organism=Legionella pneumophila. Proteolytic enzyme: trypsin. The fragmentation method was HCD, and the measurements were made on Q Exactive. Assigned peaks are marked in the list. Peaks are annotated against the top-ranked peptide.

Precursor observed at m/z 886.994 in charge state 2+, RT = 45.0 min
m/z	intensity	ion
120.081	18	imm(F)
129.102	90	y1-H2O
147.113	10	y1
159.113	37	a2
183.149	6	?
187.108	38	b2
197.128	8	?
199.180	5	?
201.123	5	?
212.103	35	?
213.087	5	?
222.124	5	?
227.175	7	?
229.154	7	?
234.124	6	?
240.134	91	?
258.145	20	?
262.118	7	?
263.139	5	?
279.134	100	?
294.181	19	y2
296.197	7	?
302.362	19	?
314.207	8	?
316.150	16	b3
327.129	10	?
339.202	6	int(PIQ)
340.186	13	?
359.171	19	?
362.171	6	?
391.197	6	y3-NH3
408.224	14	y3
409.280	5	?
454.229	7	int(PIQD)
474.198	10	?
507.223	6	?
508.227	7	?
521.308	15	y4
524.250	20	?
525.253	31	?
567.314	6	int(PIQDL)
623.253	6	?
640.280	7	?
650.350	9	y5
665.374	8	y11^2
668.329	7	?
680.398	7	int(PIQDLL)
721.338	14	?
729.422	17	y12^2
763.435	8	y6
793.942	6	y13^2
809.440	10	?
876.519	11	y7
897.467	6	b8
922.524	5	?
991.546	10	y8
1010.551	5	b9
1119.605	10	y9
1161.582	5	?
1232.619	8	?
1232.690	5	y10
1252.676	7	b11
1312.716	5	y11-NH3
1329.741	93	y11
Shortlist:
1. SVEKPIQDLLELNFK, 99%
PTMs: none
Formula: C81H133N19O25
Calculated monoisotopic mass: 1771.9720 Da
Bond coverage: 13 of 14
Organism: Legionella pneumophila
Neutral mass: 1771.973 Da
Residues whose order the peaks leave open: S1-V2